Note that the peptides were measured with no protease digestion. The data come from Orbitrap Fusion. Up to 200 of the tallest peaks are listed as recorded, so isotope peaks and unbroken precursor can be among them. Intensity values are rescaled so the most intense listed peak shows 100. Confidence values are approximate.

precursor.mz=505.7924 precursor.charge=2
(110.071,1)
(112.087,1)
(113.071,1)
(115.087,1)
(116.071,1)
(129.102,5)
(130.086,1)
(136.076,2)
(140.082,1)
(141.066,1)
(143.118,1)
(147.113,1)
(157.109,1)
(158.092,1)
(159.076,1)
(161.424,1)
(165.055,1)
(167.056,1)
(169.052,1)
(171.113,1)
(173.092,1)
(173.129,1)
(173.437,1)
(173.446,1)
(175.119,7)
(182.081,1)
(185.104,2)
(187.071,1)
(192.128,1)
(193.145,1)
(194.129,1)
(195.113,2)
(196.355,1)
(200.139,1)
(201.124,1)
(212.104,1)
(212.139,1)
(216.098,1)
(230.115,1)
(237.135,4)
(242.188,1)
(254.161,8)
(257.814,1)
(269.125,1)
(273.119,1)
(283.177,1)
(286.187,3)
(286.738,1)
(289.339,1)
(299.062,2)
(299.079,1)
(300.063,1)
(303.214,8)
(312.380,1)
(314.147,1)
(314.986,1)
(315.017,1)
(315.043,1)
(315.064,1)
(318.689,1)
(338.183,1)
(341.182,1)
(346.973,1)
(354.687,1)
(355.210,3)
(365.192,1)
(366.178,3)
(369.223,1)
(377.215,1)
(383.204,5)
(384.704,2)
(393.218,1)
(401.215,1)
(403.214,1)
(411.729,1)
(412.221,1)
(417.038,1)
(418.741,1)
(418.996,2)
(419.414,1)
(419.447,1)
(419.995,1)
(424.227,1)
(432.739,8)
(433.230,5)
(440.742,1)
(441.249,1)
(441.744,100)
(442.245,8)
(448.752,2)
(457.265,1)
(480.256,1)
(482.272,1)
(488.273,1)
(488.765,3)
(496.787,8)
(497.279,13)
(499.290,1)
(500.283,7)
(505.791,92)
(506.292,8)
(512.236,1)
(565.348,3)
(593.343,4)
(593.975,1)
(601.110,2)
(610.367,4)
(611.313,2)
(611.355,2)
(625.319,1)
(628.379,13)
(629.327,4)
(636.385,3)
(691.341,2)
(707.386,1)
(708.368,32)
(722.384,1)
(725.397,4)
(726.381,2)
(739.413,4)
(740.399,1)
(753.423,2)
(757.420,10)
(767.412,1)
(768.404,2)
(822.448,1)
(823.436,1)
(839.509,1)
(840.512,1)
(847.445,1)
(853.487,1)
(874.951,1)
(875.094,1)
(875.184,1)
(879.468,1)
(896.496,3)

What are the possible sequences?
#1 PREPIDRK: 0.99

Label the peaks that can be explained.
* 112.087 = Imm-R-NH3
* 129.102 = y1-H2O
* 130.086 = y1-NH3
* 147.113 = y1
* 237.135 = b2-NH3
* 254.161 = b2
* 286.187 = y2-NH3
* 303.214 = y2
* 354.687 = b6++
* 355.210 = a3
* 365.192 = b3-H2O
* 366.178 = b3-NH3
* 383.204 = b3
* 401.215 = y3-NH3
* 424.227 = b7-NH3++
* 432.739 = b7++
* 448.752 = y7-NH3++
* 457.265 = y7++
* 480.256 = b4
* 482.272 = int PIDR
* 496.787 = parent-H2O++
* 497.279 = parent-NH3++
* 505.791 = parent++
* 506.292 = parent++ isotope
* 565.348 = a5
* 593.343 = b5
* 610.367 = y5-H2O
* 611.355 = y5-NH3
* 628.379 = y5
* 691.341 = b6-NH3
* 708.368 = b6
* 739.413 = y6-H2O
* 740.399 = y6-NH3
* 757.420 = y6
* 847.445 = b7-NH3
* 896.496 = y7-NH3

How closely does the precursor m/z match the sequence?
Error in ppm: +3.3 (calculated m/z 505.7907).

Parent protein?
Peroxynitrite isomerase THAP4 (THAP4, Q8WY91), residues 252 to 259.

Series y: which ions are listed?
y1, y2, y5, y6 and y7.